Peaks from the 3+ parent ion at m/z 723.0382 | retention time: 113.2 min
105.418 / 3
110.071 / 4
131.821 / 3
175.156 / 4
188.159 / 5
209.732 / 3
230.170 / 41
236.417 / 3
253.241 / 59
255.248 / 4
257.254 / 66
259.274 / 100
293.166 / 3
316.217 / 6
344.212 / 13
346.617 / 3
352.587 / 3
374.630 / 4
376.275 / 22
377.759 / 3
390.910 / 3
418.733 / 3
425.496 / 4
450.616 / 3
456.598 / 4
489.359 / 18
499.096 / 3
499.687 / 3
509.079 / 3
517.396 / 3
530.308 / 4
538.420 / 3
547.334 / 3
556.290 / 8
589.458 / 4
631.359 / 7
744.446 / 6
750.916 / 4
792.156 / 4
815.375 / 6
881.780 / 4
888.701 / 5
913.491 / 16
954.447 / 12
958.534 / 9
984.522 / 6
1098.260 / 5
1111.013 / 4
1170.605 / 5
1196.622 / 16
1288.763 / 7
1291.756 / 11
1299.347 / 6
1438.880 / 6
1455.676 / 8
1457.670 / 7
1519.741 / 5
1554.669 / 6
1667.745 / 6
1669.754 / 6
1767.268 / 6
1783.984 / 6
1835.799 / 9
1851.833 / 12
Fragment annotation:
376.275,y1 +K[TMT6plex]
489.359,y2 +I
913.491,y5 +C[Carbamidomethyl]YT
1196.622,y7 +PW
344.212,b1 +[TMT6plex]-N
556.290,b3 +PD
815.375,b6 +GSD
954.447,b7-NH3
316.217,a1
230.170,intact tag
Top hit: [TMT6plex]-NPDGSDRPWC[Carbamidomethyl]YTIK[TMT6plex]
Reliability: near certain
Modifications: a TMT 6/10/11-plex tag on the N-terminus, carbamidomethylation on C10 and a TMT 6/10/11-plex tag on K14
Molecular formula: C90[13C]8H149N23[15N]2O28S
Precursor error: -0.3 ppm
Matched intensity: 25%
Bonds covered: 7 of 13
Observed mass: 2166.093 Da
Residues whose order the peaks leave open: P2-D3, G4-D6, P8-W9, C10-T12

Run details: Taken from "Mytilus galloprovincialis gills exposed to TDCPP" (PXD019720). The origin of the sample is Mytilus galloprovincialis. Digestion protease: trypsin. Instrument of acquisition: LTQ Orbitrap Elite.